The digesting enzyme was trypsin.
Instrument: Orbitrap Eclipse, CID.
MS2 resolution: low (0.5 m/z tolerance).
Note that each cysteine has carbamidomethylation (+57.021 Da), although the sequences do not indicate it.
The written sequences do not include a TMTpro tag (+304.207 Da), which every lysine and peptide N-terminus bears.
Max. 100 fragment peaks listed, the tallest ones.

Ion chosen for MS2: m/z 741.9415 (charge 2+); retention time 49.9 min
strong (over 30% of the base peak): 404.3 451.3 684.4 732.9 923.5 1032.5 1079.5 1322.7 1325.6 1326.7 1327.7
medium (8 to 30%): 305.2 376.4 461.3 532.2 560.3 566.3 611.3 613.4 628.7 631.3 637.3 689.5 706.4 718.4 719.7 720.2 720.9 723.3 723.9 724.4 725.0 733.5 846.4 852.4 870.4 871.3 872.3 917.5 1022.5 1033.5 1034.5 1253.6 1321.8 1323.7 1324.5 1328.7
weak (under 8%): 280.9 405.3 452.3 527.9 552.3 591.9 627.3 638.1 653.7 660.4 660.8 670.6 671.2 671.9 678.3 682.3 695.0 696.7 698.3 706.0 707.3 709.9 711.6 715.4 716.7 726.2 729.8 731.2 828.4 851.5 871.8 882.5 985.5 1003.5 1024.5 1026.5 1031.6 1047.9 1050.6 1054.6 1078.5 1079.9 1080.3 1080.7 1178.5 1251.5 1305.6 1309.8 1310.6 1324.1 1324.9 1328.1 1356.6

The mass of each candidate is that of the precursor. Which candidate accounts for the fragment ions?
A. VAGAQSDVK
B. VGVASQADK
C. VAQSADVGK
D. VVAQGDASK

B, peptide VGVASQADK. Tally of matched b and y ions: 7 for A, 15 for B, 4 for C and 5 for D.

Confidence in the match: 99%
Fragment ions: 451.3 is y1, 566.3 is y2, 637.3 is y3, 852.4 is y5, 923.5 is y6, 1022.5 is y7, 1079.5 is y8, 404.3 is b1, 461.3 is b2, 560.3 is b3, 631.3 is b4, 718.4 is b5, 846.4 is b6, 917.5 is b7, 1032.5 is b8, 613.4 is b4-H2O, 828.4 is b6-H2O, 532.2 is a3, 732.9 is p-H2O++, 405.3 is b1 M+1, 452.3 is y1 M+1, 638.1 is y3 M+1, 1033.5 is b8 M+1